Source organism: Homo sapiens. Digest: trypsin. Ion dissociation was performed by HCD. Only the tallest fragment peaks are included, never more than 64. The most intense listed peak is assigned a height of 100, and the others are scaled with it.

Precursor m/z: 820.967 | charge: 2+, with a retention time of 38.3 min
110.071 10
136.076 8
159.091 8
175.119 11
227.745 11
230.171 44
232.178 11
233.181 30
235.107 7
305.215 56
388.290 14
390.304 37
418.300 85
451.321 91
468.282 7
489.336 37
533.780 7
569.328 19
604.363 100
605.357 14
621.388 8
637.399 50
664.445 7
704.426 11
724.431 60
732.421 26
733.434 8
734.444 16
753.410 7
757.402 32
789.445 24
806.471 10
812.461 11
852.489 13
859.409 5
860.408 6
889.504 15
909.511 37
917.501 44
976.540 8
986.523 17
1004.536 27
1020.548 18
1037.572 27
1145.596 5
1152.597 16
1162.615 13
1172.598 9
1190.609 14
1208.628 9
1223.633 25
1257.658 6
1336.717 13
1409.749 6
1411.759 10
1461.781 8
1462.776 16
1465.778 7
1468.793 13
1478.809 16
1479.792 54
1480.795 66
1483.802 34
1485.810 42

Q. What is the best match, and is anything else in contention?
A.
* (tmtpro)-LADQGQSWK(tmtpro) (99%)

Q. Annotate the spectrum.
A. 451.321 [y1 +K(tmtpro)] | 637.399 [y2 +W] | 724.431 [y3 +S] | 852.489 [y4 +Q] | 909.511 [y5 +G] | 1037.572 [y6 +Q] | 1152.597 [y7 +D] | 1223.633 [y8 +A] | 418.300 [b1 +(tmtpro)-L] | 489.336 [b2 +A] | 604.363 [b3 +D] | 732.421 [b4 +Q] | 789.445 [b5 +G] | 917.501 [b6 +Q] | 1004.536 [b7 +S] | 1190.609 [b8 +W] | 1020.548 [y6-NH3] | 986.523 [b7-H2O] | 1172.598 [b8-H2O] | 390.304 [a1] | 704.426 [a4] | 889.504 [a6] | 976.540 [a7] | 1162.615 [a8] | 159.091 [W immonium] | 305.215 [whole tag]

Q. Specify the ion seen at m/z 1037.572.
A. The peak at m/z 1037.572 is assigned to y6, which represents the last 6 residues (QGQSWK), charge 1+.

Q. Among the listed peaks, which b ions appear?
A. b1, b2, b3, b4, b5, b6, b7 and b8.